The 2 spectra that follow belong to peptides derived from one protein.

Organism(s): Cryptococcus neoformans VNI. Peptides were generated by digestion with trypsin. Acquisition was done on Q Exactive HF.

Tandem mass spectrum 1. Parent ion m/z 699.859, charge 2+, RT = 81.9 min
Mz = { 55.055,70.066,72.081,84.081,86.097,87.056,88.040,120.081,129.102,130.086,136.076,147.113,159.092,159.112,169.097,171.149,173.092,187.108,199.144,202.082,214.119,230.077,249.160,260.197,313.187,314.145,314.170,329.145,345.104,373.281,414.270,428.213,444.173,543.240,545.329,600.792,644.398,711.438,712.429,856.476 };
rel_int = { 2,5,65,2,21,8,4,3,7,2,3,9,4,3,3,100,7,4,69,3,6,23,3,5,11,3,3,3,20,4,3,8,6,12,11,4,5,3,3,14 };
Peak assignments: y1 +K at 147.113 | y2 +L at 260.197 | y3 +L at 373.281 | y5 +GD at 545.329 | y6 +V at 644.398 | y8 +PD at 856.476 | y11^2 +NDD at 600.792 | b2 +VV at 199.144 | b3 +N at 313.187 | b4 +D at 428.213 | b5 +D at 543.240 | y1-H2O at 129.102 | y1-NH3 at 130.086 | a2 at 171.149 | ND-CO internal at 202.082 | VN internal at 214.119 | ND internal at 230.077 | VND internal at 329.145 | NDD internal at 345.104 | VNDD internal at 444.173 | imm. P at 70.066 | imm. V at 72.081 | imm. K-NH3 at 84.081 | imm. L/I at 86.097 | imm. N at 87.056 | imm. D at 88.040
Rank 1: VVNDDPDVGDLLK
Chance of being right: 99%

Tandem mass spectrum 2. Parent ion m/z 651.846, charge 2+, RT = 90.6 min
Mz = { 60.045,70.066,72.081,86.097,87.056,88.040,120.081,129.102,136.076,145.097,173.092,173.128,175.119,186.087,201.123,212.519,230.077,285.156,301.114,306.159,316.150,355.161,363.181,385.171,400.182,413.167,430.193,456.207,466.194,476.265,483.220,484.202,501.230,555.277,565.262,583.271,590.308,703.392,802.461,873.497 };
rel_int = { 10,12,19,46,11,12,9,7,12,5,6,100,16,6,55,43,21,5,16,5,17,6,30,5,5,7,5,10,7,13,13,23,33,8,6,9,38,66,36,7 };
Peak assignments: y1 +R at 175.119 | y2 +M at 306.159 | y3 +G at 363.181 | y4 +L at 476.265 | y5 +N at 590.308 | y6 +L at 703.392 | y7 +V at 802.461 | y8 +A at 873.497 | b2 +SL at 201.123 | b3 +D at 316.150 | b4 +N at 430.193 | b5 +A at 501.230 | b4-NH3 at 413.167 | b5-H2O at 483.220 | b5-NH3 at 484.202 | b6-NH3 at 583.271 | a1 at 60.045 | a2 at 173.128 | NA internal at 186.087 | DN internal at 230.077 | NAV internal at 285.156 | DNA internal at 301.114 | DNAV internal at 400.182 | imm. V at 72.081 | imm. L/I at 86.097 | imm. N at 87.056 | imm. D at 88.040
Rank 1: SLDNAVLNLGMR
Chance of being right: 99%

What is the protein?
Alpha-1,4 glucan phosphorylase (CNAG_06666, J9VRE2).

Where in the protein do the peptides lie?
SLDNAVLNLGMR (183-194), VVNDDPDVGDLLK (718-730).

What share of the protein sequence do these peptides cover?
Of the 927 residues in the protein, the peptides cover 25, or 3%.